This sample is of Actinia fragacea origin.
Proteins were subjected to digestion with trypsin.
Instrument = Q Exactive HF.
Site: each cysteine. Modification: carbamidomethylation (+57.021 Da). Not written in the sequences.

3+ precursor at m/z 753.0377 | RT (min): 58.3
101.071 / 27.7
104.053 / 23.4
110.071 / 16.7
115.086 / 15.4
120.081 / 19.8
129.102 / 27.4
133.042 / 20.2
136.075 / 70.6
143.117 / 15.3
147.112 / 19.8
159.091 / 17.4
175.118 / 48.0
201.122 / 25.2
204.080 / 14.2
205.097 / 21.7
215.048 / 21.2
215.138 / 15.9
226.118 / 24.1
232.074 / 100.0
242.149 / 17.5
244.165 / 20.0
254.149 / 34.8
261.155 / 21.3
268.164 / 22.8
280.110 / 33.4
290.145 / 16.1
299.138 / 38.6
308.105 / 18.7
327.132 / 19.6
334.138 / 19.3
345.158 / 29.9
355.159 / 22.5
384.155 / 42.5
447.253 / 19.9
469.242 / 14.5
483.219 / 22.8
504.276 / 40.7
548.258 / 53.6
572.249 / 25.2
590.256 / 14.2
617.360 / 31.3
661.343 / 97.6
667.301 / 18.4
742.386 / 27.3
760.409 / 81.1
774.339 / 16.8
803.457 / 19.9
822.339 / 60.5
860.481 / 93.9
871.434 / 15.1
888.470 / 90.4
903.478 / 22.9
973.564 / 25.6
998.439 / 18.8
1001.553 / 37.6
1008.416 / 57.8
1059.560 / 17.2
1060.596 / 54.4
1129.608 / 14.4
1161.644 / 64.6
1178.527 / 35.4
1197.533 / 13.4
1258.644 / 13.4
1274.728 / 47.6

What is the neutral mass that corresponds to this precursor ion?
By the relation M = (m/z − 1.00728) × 3, M is 2256.091 Da.

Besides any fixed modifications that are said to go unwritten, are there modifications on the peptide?
No, none.

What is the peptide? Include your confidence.
ATLSGCPSPQEQLQVLNCVR
How sure: very high, 99%

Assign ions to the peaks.
- 175.118: y(1) +R
- 548.258: y(4) +NCV
- 661.343: y(5) +L
- 760.409: y(6) +V
- 888.470: y(7) +Q
- 1001.553: y(8) +L
- 1129.608: y(9) +Q
- 1258.644: y(10) +E
- 742.386: y(12)(2+) +PQ
- 590.256: b(6)
- 774.339: b(8) +PS
- 871.434: y(7)-NH3
- 268.164: b(3)-H2O
- 572.249: b(6)-H2O
- 355.159: internal-PQE
- 483.219: internal-PQEQ
- 667.301: internal-PSPQEQ
- 101.071: imm Q
- 133.042: imm C(cam)

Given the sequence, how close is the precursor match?
The expected m/z is 753.0403, making the error -3.5 ppm.

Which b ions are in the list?
b6 and b8.

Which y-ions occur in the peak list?
y1, y4, y5, y6, y7, y8, y9, y10 and y12.

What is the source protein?
Protein HID1-like (LOC116308631, A0A6P8J5J1, Actinia tenebrosa), residues 80 to 99.